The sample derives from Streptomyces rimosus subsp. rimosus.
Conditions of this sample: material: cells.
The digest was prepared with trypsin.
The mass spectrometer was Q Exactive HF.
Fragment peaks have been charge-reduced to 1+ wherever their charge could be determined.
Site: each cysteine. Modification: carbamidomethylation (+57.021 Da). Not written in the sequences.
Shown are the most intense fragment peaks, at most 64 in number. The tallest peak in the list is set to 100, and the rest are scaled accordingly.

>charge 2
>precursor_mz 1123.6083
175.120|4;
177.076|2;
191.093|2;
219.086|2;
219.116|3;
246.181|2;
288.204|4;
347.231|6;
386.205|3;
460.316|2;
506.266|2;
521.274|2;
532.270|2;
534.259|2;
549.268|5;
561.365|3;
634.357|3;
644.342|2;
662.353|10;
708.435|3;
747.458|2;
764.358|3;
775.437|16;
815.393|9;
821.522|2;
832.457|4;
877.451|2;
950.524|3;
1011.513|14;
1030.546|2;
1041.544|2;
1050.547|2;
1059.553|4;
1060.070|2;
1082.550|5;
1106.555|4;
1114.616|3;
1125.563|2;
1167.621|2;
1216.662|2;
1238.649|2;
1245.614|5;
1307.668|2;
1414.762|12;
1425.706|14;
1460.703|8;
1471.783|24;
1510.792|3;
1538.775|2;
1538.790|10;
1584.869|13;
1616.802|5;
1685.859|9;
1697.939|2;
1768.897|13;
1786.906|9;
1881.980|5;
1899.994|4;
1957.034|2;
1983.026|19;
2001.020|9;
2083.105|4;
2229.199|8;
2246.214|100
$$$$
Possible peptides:
  KGAEYLLGPTHEEIFTLTVK - high
Share of listed intensity explained: 73%
Backbone bonds with an ion: 15 of 19
Organism: Streptomyces rimosus
Peak assignments: y2 = 246.181, y3 = 347.231, y4 = 460.316, y5 = 561.365, y6 = 708.435, y7 = 821.522, y10 = 1216.662, y12 = 1414.762, y13 = 1471.783, y14 = 1584.869, y15 = 1697.939, y19^2 = 1059.553, b4 = 386.205, b5 = 549.268, b6 = 662.353, b7 = 775.437, b8 = 832.457, b11 = 1167.621, b13 = 1425.706, b14 = 1538.790, b15 = 1685.859, b16 = 1786.906, b17 = 1899.994, b19^2 = 1050.547, b6-H2O = 644.342, b16-H2O = 1768.897, b17-H2O = 1881.980, b18-H2O = 1983.026, b19-H2O^2 = 1041.544, a5 = 521.274, a6 = 634.357, a14 = 1510.792, precursor-H2O^2 = 1114.616, precursor = 2246.214